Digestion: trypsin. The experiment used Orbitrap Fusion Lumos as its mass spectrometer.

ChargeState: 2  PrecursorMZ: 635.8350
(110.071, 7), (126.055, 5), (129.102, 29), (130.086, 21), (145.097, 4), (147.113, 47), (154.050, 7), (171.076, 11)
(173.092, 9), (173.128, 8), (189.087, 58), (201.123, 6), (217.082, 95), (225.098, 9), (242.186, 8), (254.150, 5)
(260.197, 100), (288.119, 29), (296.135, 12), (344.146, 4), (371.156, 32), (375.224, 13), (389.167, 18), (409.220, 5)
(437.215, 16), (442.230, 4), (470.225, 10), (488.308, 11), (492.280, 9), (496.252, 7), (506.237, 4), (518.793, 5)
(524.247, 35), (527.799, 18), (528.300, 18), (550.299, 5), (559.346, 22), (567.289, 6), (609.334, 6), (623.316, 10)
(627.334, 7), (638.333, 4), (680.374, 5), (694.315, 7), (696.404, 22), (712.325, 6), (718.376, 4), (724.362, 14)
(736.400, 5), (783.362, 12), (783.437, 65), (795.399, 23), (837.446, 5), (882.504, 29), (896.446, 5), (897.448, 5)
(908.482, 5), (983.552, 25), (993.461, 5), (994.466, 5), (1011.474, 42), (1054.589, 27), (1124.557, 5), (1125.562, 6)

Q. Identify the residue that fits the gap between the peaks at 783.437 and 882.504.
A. Difference 99.067, in line with valine (V) (residue mass 99.068).

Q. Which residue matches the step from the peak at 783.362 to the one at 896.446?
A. The step is 113.084; leucine or isoleucine (L/I) has residue mass 113.084 and matches it.

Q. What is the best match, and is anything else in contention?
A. SEATVSHALDIK
Conf.: 99%
Competing matches: nothing close

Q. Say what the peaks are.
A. 110.071: imm. H; 129.102: y1-H2O; 130.086: y1-NH3; 145.097: int. AT-CO; 147.113: y1; 173.092: int. AT; 173.128: int. TV-CO; 189.087: a2; 201.123: int. TV; 217.082: b2; 225.098: int. SH; 242.186: y2-H2O; 260.197: y2; 288.119: b3; 296.135: int. SHA; 371.156: b4-H2O; 375.224: y3; 389.167: b4; 409.220: int. SHAL; 437.215: int. HALD; 470.225: b5-H2O; 488.308: y4; 492.280: y9²⁺; 506.237: b10²⁺; 518.793: y10-H2O²⁺; 527.799: y10²⁺; 528.300: y10²⁺ iso1; 559.346: y5; 694.315: b7-H2O; 696.404: y6; 712.325: b7; 783.362: b8; 783.437: y7; 882.504: y8; 896.446: b9; 897.448: b9 iso1; 983.552: y9; 993.461: b10-H2O; 994.466: b10-H2O iso1; 1011.474: b10; 1054.589: y10; 1124.557: b11; 1125.562: b11 iso1

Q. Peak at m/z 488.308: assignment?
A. The m/z 488.308 peak is y4, meaning the last 4 residues (LDIK), charge 1+.